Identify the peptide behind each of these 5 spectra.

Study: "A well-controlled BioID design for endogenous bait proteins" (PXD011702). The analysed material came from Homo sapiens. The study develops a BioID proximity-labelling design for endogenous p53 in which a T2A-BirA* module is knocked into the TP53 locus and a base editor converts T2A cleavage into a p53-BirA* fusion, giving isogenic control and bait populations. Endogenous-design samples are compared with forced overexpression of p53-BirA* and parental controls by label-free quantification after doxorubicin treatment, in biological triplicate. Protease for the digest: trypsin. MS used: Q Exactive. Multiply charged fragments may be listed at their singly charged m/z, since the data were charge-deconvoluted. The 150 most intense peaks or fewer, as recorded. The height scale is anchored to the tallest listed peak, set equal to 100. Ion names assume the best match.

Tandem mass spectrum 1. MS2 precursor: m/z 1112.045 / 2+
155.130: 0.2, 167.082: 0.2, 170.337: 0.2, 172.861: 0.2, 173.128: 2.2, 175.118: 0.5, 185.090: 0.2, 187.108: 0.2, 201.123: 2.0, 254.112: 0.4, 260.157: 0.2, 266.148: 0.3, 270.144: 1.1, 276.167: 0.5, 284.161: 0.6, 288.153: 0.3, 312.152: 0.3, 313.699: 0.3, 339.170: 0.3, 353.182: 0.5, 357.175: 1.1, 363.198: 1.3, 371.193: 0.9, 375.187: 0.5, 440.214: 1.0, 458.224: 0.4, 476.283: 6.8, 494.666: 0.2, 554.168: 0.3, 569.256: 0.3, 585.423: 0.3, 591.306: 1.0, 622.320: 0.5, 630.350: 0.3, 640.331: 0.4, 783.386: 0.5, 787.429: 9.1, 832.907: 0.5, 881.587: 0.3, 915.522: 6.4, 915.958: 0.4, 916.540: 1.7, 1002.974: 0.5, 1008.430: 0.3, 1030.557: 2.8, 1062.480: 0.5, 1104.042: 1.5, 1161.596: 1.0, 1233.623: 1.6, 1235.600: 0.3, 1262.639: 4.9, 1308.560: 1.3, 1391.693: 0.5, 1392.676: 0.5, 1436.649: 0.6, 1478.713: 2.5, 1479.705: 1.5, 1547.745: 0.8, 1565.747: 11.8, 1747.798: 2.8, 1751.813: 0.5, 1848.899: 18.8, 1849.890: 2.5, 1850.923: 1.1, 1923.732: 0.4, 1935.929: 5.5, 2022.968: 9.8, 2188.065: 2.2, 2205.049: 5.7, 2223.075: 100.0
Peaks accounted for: 175.118 (y1 +R); 276.167 (y2 +T); 363.198 (y3 +S); 476.283 (y4 +L); 591.306 (y5 +D); 787.429 (y7 +PV); 915.522 (y8 +K); 1030.557 (y9 +D); 1161.596 (y10 +M); 1262.639 (y11 +T); 1391.693 (y12 +E); 1478.713 (y13 +S); 1565.747 (y14 +S); 832.907 (y15^2+ +V); 1848.899 (y17 +PS); 1935.929 (y18 +S); 2022.968 (y19 +S); 201.123 (b2 +SI); 288.153 (b3 +S); 375.187 (b4 +S); 1308.560 (b13); 1436.649 (b14 +K); 1747.798 (b17 +PVD); 1547.745 (y14-H2O); 1002.974 (y19-H2O^2+); 270.144 (b3-H2O); 357.175 (b4-H2O); 640.331 (b7-H2O); 173.128 (a2); 260.157 (a3); 2223.075 (precursor); 167.082 (internal SP-H2O); 185.090 (internal SP); 187.108 (internal SV); 266.148 (internal PSV-H2O); 284.161 (internal PSV); 312.152 (internal PVD); 371.193 (internal SPSV); 458.224 (internal PSVSS); 1479.705 (y13 M+1); 1849.890 (y17 M+1)
Best match: SISSPSVSSETMDKPVDLSTR (almost certain, 99%)

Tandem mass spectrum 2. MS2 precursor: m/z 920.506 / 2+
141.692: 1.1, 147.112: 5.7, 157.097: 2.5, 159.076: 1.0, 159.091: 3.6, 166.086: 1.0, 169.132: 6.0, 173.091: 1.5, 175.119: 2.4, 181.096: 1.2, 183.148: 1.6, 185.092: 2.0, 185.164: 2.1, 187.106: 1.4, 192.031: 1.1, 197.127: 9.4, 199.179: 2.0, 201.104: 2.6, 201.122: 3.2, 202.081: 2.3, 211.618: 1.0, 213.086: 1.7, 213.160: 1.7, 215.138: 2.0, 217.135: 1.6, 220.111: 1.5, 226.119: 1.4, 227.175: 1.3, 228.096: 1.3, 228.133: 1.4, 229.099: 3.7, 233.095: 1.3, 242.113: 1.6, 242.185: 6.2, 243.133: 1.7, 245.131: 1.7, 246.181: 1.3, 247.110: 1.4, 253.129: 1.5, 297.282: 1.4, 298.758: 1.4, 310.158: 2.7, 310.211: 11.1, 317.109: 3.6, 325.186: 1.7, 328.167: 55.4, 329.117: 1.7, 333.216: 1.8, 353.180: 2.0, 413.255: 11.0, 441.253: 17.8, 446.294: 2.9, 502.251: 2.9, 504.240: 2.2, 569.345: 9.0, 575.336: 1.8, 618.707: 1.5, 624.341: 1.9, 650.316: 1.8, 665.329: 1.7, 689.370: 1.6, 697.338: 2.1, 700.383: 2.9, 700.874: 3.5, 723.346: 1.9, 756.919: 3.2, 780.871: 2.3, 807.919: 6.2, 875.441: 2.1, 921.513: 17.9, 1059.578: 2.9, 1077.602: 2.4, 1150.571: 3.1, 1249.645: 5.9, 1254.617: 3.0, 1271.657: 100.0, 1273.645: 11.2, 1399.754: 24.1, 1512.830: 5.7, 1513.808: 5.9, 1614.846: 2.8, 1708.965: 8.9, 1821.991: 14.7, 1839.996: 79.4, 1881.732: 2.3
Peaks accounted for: 147.112 (y1 +K); 246.181 (y2 +V); 333.216 (y3 +S); 446.294 (y4 +L); 575.336 (y5 +E); 1059.578 (y9); 1271.657 (y11 +PD); 1399.754 (y12 +K); 700.383 (y12^2+); 1512.830 (y13 +I); 756.919 (y13^2+); 1708.965 (y15 +PV); 229.099 (b2 +MP); 328.167 (b3 +V); 441.253 (b4 +I); 569.345 (b5 +K); 1254.617 (y11-NH3); 310.158 (b3-H2O); 624.341 (b11-H2O^2+); 201.104 (a2); 413.255 (a4); 1839.996 (precursor); 169.132 (internal PV-CO); 185.092 (internal PD-CO); 185.164 (internal VI-CO); 187.106 (internal SV); 197.127 (internal PV); 201.122 (internal LS); 213.086 (internal PD); 213.160 (internal VI); 215.138 (internal EL-CO); 242.185 (internal IK); 243.133 (internal EL); 310.211 (internal PVI); 159.091 (imm. W)
Best match: MPVIKPDIANWELSVK (almost certain, 99%)

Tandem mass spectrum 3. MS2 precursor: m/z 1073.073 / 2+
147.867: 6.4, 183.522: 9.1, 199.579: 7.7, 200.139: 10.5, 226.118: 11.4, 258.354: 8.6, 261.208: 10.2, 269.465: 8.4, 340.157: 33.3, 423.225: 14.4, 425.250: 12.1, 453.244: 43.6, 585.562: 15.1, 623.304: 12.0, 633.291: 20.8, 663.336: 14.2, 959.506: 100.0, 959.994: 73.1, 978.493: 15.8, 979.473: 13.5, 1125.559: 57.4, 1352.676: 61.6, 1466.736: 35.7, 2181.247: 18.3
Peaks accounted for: 423.225 (y3 +FEK); 623.304 (y5 +AE); 978.493 (y8 +NQI); 1125.559 (y9 +F); 1352.676 (y11 +NI); 959.506 (y16^2+); 453.244 (b4); 200.139 (a2); 425.250 (a4); 226.118 (internal PQ)
Best match: NLPQNLLNIFNQIAEFEK (highly likely, 90%)

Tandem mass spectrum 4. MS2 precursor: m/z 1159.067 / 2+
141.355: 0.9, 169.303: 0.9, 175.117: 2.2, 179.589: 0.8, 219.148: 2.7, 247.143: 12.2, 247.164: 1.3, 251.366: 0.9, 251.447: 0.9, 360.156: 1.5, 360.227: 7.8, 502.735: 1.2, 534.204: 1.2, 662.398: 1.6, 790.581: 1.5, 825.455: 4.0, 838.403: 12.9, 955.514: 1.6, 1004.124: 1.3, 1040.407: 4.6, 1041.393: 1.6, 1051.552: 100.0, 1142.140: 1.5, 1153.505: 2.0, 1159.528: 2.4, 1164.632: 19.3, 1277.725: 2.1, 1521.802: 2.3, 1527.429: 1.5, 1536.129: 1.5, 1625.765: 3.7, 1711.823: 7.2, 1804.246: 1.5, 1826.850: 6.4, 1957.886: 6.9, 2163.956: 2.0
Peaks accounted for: 175.117 (y1 +R); 662.398 (y5); 825.455 (y6 +Y); 1051.552 (y8 +PE); 1164.632 (y9 +I); 1277.725 (y10 +L); 1521.802 (y12 +DE); 1711.823 (y14 +SC); 1826.850 (y15 +D); 1957.886 (y16 +M); 247.143 (b2 +VF); 360.227 (b3 +I); 1040.407 (b9); 1153.505 (b10 +L); 219.148 (a2); 360.156 (internal IMD)
Best match: VFIMDSCDELIPEYLNFIR (almost certain, 99%)

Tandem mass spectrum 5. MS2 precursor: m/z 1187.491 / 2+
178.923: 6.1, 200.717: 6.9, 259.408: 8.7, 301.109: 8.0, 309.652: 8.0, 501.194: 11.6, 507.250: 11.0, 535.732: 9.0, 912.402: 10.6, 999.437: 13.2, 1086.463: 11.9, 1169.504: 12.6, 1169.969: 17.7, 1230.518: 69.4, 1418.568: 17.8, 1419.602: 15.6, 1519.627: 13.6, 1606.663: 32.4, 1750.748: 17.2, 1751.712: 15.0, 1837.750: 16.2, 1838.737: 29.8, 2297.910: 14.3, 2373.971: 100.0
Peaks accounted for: 507.250 (y5); 912.402 (y10); 999.437 (y11 +S); 1086.463 (y12 +S); 1230.518 (y14 +GS); 1750.748 (y20); 1837.750 (y21 +S); 1519.627 (b18); 1606.663 (b19 +S); 2373.971 (precursor)
Best match: SSSTSSSGSSTSTGSSSGSSSSSASSR (highly likely, 90%)